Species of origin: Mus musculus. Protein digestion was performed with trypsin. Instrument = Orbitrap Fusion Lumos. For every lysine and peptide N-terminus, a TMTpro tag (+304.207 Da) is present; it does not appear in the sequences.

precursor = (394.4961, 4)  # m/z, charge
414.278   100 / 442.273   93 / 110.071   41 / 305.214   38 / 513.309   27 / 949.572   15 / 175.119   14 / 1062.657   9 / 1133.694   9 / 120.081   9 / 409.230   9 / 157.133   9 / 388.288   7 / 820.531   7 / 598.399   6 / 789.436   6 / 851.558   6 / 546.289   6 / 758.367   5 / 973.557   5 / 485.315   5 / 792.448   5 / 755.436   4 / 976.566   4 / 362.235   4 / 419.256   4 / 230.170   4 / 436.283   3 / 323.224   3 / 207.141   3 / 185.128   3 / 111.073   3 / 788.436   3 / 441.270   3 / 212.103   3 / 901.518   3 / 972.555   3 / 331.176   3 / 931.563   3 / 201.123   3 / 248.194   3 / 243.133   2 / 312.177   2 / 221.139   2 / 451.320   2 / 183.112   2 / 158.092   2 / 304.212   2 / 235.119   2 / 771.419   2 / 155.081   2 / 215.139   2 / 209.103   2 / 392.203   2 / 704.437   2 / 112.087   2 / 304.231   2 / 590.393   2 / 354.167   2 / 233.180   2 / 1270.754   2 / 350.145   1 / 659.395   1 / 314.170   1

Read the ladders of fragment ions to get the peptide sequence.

Precursor at m/z 394.4961 and 4+, hence neutral mass 1573.955 Da.

From a start of water plus a proton (19.018), the y ions read from the C-terminal end:
y1 175.119: +156.101 = R
y ion 820.531: +645.412 = residues left unassigned
y ion 949.572: +129.041 = E
y ion 1062.657: +113.085 = L/I
y ion 1133.694: +71.037 = A
How far from the last y ion to MH+? 441.27 = H with the terminal +304.21

The b series is read from the N-terminus and starts from a proton (1.007):
b1 442.273: +441.266 = H with the terminal +304.21
b2 513.309: +71.036 = A
b4 755.436: +242.127 = tentatively E + L/I, order unknown

Putting the steps together: HALE[645.412]R. This is not a full sequence. Any L could be I.

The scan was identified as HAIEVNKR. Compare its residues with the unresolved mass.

645.412: VNK(+304.21), 645.413 by calculation
Total: 1573.955 Da calculated, 1573.955 Da from the precursor.

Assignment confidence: high, 99%
Fragment ions: 110.071 = Imm-H, 112.087 = Imm-R-NH3, 157.133 = AI-CO internal, 158.092 = y1-NH3, 175.119 = y1, 185.128 = AI internal, 215.139 = IE-CO internal, 243.133 = IE internal, 304.212 = y2²⁺, 305.214 = cleaved tag, 314.170 = AIE internal, 414.278 = a1, 442.273 = b1, 485.315 = a2, 513.309 = b2, 590.393 = y2-NH3, 598.399 = a3, 704.437 = y3-NH3, 755.436 = b4, 820.531 = y4, 931.563 = y5-H2O, 949.572 = y5, 1062.657 = y6, 1133.694 = y7